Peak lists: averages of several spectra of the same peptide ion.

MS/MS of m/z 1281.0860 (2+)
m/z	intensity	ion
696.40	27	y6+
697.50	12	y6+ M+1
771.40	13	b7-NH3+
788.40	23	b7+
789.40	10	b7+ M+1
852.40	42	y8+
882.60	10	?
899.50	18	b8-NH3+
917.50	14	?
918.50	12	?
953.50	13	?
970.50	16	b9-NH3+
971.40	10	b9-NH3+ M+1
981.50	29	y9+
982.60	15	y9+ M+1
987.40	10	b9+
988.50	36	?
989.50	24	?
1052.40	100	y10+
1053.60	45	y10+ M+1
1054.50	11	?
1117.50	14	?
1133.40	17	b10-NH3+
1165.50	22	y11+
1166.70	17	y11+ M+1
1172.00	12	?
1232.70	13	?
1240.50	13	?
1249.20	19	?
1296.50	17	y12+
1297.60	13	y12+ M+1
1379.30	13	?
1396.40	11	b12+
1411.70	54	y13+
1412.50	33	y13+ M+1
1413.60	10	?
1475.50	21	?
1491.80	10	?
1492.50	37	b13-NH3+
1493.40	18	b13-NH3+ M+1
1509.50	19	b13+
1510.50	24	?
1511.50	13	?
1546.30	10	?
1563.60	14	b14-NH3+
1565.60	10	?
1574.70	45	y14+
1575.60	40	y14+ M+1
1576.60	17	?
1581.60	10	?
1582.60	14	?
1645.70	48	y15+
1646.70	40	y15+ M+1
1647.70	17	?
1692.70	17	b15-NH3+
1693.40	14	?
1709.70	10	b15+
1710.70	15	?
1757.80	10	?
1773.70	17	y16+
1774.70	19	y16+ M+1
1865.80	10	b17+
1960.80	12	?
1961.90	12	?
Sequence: NSQTGNWQAYDMIAEGVSM(ox)ITTK
How sure: strong
Modified residues: oxidation on M19 | Monoisotopic mass: 2560.1574 Da | Source protein: Intermembrane phospholipid transport system binding protein MlaC (mlaC, P0ADV7) | Residues: 155-177 | Protein's organism: Escherichia coli

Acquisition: Origin (species): Escherichia coli. Fragmented by CID. Fragment masses are of low resolution, good to about 0.5 m/z.